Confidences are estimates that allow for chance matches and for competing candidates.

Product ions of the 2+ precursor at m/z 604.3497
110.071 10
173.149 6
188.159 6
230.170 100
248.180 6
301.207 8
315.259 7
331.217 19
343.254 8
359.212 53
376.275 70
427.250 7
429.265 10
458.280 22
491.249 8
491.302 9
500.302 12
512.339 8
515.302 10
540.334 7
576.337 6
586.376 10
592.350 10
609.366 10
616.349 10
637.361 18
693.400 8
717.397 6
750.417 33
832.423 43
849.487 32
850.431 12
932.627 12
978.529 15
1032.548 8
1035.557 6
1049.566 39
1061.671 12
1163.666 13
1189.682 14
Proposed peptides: {"(tmt)-EVGTTDK(tmt)": "99%"}
Modifications: a TMT 6/10/11-plex tag on the N-terminus and a TMT 6/10/11-plex tag on K7; Chemical formula: C46[13C]8H92N10[15N]2O18; Calculated monoisotopic mass: 1206.6862 Da; Bonds covered: 6 of 6; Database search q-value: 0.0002; Neutral mass: 1206.685 Da
Peak assignments:
376.275  y(1) +K(tmt)
491.302  y(2) +D
592.350  y(3) +T
693.400  y(4) +T
750.417  y(5) +G
849.487  y(6) +V
359.212  b(1) +(tmt)-E
458.280  b(2) +V
515.302  b(3) +G
616.349  b(4) +T
717.397  b(5) +T
832.423  b(6) +D
331.217  a(1)
230.170  cleaved tag

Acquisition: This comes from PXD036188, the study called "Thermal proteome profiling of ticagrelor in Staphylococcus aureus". The sample was taken from Staphylococcus aureus. The sample: tmt mix: ticagrelor doses and temperatures (2D thermal proteome profiling). The peptides result from digestion with trypsin. The data come from Q Exactive.